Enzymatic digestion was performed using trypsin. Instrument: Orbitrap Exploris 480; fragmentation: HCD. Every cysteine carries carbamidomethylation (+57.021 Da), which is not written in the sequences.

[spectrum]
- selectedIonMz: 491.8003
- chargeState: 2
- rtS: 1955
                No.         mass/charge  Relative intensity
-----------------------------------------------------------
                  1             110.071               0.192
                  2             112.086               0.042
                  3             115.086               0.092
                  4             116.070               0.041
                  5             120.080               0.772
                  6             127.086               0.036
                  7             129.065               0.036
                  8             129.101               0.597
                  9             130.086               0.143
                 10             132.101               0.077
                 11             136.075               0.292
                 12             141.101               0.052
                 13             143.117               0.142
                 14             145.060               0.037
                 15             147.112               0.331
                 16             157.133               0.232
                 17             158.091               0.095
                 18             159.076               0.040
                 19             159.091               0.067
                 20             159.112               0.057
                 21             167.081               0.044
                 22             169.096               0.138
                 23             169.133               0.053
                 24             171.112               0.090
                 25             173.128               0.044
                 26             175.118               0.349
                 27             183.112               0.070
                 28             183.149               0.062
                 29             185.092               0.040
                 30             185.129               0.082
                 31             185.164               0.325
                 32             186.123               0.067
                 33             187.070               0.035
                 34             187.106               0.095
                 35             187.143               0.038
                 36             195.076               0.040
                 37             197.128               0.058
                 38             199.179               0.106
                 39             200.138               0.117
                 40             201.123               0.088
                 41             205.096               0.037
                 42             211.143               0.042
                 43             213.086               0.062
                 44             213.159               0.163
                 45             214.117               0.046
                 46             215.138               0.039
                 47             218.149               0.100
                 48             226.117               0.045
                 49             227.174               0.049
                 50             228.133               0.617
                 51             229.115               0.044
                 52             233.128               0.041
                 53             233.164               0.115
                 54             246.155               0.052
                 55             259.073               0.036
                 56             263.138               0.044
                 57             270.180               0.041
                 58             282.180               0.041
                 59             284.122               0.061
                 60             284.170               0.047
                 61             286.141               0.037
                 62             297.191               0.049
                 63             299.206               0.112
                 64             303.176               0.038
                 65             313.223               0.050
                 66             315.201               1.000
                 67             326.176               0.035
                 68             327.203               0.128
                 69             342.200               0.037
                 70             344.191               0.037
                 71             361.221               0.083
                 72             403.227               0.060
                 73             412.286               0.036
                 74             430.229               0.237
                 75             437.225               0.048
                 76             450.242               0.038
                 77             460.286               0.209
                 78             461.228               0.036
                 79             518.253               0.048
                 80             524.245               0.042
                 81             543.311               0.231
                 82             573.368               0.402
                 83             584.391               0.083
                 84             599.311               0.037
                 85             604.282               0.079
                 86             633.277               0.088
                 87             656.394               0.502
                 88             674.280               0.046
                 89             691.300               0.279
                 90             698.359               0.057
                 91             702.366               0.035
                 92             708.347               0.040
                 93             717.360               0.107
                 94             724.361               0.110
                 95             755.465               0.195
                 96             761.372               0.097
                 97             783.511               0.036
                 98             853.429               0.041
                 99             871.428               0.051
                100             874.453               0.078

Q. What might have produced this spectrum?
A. GGLVLIDPAK, 99%

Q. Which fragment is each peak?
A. y1 147.11 | y2 218.15 | y3 315.20 | y4 430.23 | y5 543.31 | y6 656.39 | y7 755.47 | b3 228.13 | b4 327.20 | y1-H2O 129.10 | y1-NH3 130.09 | y2-NH3 201.12 | y3-H2O 297.19 | a3 200.14 | a4 299.21 | int(GLV) 270.18 | int(DPA) 284.12 | int(LID) 342.20

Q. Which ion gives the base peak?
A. The peak at m/z 315.201 is assigned to y3, which represents the last 3 residues (PAK), charge 1+.

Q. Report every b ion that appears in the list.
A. b3 and b4.